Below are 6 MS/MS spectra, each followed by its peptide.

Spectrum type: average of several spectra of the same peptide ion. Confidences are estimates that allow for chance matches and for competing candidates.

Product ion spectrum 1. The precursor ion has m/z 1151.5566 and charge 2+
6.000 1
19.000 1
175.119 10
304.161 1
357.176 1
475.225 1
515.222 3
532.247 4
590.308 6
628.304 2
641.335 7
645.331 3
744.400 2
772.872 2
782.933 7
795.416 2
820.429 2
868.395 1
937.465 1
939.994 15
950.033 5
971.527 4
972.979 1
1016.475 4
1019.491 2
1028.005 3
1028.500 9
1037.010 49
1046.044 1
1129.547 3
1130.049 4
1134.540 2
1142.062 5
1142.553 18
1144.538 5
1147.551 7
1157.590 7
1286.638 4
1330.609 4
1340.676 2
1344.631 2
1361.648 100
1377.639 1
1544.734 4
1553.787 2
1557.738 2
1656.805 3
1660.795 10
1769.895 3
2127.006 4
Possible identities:
#1 LDQAGRPYN(+0.98)EGEQVVIGGNER | 98%
Species: Escherichia coli
Peak annotations:
m/z 175.119: y1
m/z 304.161: y2
m/z 357.176: b3
m/z 475.225: y4
m/z 515.222: y5-17
m/z 532.247: y5
m/z 628.304: y6-17
m/z 641.335: b6
m/z 645.331: y6
m/z 744.400: y7
m/z 971.527: y9
m/z 1016.475: b9
m/z 1028.500: y19-18(2+)
m/z 1142.553: precursor-18(2+)
m/z 1157.590: y11
m/z 1286.638: y12

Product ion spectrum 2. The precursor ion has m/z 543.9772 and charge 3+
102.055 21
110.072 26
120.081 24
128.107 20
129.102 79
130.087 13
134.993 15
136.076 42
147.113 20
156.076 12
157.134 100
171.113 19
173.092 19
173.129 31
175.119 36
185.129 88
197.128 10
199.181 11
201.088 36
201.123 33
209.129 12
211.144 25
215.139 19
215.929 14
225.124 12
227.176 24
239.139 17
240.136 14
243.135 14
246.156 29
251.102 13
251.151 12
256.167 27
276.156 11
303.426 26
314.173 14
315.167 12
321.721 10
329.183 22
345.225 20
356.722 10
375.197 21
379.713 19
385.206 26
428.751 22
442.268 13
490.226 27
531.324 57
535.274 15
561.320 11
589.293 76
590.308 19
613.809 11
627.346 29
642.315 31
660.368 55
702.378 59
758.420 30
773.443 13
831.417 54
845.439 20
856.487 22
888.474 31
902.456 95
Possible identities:
#1 KKTVN(+0.98)VADIESVVAR | 99%
Species: Escherichia coli
Peak annotations:
m/z 102.055: Imm-E
m/z 129.102: b2(2+)
m/z 171.113: b3-17(2+)
m/z 175.119: y1
m/z 246.156: y2
m/z 345.225: y3
m/z 531.324: y5
m/z 660.368: y6
m/z 888.474: y8

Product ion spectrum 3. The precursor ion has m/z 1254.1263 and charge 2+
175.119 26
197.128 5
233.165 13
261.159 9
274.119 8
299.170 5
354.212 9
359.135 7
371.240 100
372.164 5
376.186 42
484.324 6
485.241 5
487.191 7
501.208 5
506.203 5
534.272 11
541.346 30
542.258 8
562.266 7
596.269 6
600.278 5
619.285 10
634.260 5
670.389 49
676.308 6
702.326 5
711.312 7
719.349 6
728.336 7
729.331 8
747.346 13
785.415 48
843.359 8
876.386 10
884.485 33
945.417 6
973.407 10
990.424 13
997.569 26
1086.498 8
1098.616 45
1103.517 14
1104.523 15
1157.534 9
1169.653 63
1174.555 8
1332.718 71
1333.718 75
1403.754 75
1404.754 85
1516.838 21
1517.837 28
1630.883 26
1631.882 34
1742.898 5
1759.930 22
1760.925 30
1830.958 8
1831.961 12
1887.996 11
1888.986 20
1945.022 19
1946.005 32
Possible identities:
#1 LFDWGGAEN(+0.98)LAYATLVDEGIPVR | 99%
Species: Escherichia coli
Peak annotations:
m/z 175.119: y1
m/z 197.128: internal PV
m/z 233.165: a2
m/z 261.159: b2
m/z 354.212: y3-17
m/z 359.135: internal DWG
m/z 371.240: y3
m/z 372.164: internal WGGA
m/z 376.186: b3
m/z 484.324: y4
m/z 506.203: internal FDWG
m/z 534.272: a4
m/z 541.346: y5
m/z 562.266: b4
m/z 619.285: b5
m/z 670.389: y6
m/z 676.308: b6
m/z 719.349: a7
m/z 729.331: b7-18
m/z 747.346: b7
m/z 785.415: y7
m/z 876.386: b8
m/z 884.485: y8
m/z 973.407: b9-18
m/z 997.569: y9
m/z 1086.498: b10-18
m/z 1098.616: y10
m/z 1157.534: b11-18
m/z 1169.653: y11
m/z 1332.718: y12
m/z 1333.718: y12 isotope
m/z 1403.754: y13
m/z 1404.754: y13 isotope
m/z 1516.838: y14
m/z 1517.837: y14 isotope
m/z 1742.898: y16-18
m/z 1831.961: y17
m/z 1946.005: y19

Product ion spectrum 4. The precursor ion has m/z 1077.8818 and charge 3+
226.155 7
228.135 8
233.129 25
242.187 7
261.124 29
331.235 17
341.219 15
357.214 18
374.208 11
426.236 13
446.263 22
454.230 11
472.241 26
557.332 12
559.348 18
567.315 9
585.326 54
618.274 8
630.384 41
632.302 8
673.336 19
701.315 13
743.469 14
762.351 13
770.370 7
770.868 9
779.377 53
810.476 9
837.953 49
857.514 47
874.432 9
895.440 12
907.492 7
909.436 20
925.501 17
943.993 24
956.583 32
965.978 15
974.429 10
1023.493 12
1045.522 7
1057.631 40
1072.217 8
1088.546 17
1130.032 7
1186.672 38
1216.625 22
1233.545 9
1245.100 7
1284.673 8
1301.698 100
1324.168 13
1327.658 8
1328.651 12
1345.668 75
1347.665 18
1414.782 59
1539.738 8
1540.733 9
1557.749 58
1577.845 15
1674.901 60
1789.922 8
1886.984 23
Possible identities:
#1 KLDDLPKDYQEPDPYLDETVNIALDLAK | 99%
Species: Escherichia coli
Peak annotations:
m/z 226.155: internal PK
m/z 228.135: internal NI
m/z 233.129: internal PY-28
m/z 242.187: b2
m/z 261.124: internal PY
m/z 331.235: y3
m/z 357.214: b3
m/z 374.208: internal PYL
m/z 446.263: y4
m/z 454.230: b4-18
m/z 472.241: b4
m/z 557.332: a5
m/z 559.348: y5
m/z 567.315: b5-18
m/z 585.326: b5
m/z 618.274: internal PYLDE
m/z 630.384: y6
m/z 632.302: internal PKDYQ
m/z 673.336: b11(2+)
m/z 701.315: internal PDPYLD
m/z 743.469: y7
m/z 770.370: b13-18(2+)
m/z 770.868: b13-17(2+)
m/z 779.377: b13(2+)
m/z 810.476: b7
m/z 837.953: y15(2+)
m/z 857.514: y8
m/z 907.492: b8-18
m/z 909.436: b15(2+)
m/z 925.501: b8
m/z 943.993: y17(2+)
m/z 956.583: y9
m/z 965.978: b16(2+)
m/z 1023.493: b17(2+)
m/z 1057.631: y10
m/z 1072.217: precursor-17(3+)
m/z 1130.032: b19-17(2+)
m/z 1186.672: y11
m/z 1216.625: b10
m/z 1245.100: b21(2+)
m/z 1284.673: y12-17
m/z 1301.698: y12
m/z 1324.168: y23(2+)
m/z 1327.658: b11-18
m/z 1328.651: b11-17
m/z 1345.668: b11
m/z 1414.782: y13
m/z 1539.738: b13-18
m/z 1540.733: b13-17
m/z 1557.749: b13
m/z 1577.845: y14
m/z 1674.901: y15
m/z 1789.922: y16
m/z 1886.984: y17

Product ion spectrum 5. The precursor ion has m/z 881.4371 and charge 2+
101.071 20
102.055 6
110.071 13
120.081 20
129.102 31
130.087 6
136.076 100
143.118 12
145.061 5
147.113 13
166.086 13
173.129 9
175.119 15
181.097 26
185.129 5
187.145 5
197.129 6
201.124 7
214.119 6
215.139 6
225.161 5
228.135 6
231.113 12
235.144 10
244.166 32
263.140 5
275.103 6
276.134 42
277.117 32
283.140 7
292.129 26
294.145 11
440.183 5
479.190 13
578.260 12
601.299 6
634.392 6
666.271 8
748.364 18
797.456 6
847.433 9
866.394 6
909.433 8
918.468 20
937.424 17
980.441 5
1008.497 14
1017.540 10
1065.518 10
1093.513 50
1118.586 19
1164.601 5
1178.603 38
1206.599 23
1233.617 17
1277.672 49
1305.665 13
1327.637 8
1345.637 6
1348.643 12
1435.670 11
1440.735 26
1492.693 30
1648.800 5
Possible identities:
#1 LGVGSDDTVAVGIVYQF plus a sodium ion in place of a proton (+21.982 Da), site not determined | 99%
Species: Escherichia coli
Peak annotations:
m/z 101.071: Imm-Q
m/z 120.081: Imm-F
m/z 136.076: Imm-Y
m/z 143.118: a2
m/z 166.086: y1
m/z 214.119: internal GVG
m/z 228.135: internal AVG
m/z 276.134: y2-18
m/z 277.117: y2-17
m/z 294.145: y2
m/z 440.183: y3-17
m/z 666.271: b7
m/z 866.394: b9
m/z 909.433: a10
m/z 937.424: b10
m/z 1065.518: a12
m/z 1093.513: b12
m/z 1178.603: a13
m/z 1206.599: b13
m/z 1233.617: y11
m/z 1277.672: a14
m/z 1305.665: b14
m/z 1348.643: y12
m/z 1435.670: y13
m/z 1492.693: y14

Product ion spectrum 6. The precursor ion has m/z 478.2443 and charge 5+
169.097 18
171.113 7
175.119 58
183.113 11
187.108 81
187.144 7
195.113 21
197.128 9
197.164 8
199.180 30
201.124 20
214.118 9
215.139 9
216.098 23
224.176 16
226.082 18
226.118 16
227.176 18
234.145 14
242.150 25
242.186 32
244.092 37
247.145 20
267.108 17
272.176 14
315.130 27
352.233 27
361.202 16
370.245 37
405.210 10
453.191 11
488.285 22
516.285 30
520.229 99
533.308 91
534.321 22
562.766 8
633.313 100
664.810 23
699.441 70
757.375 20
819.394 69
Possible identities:
#1 KLQYVNEALKDEHWIC(+57.02)GQR | 90%
Species: Escherichia coli
Peak annotations:
m/z 175.119: y1
m/z 214.118: internal VN
m/z 216.098: internal NE-28
m/z 224.176: b2-18
m/z 226.082: internal NE-18
m/z 242.150: internal LQ
m/z 242.186: b2
m/z 244.092: internal NE
m/z 267.108: internal EH
m/z 315.130: internal NEA
m/z 352.233: b3-18
m/z 370.245: b3
m/z 405.210: internal LQY
m/z 453.191: internal EHW
m/z 516.285: b4-17
m/z 520.229: y4
m/z 533.308: b4
m/z 633.313: y5
m/z 664.810: y10(2+)
m/z 819.394: y6

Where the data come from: Sampled organism(s): Escherichia coli. How were the ions fragmented? By HCD.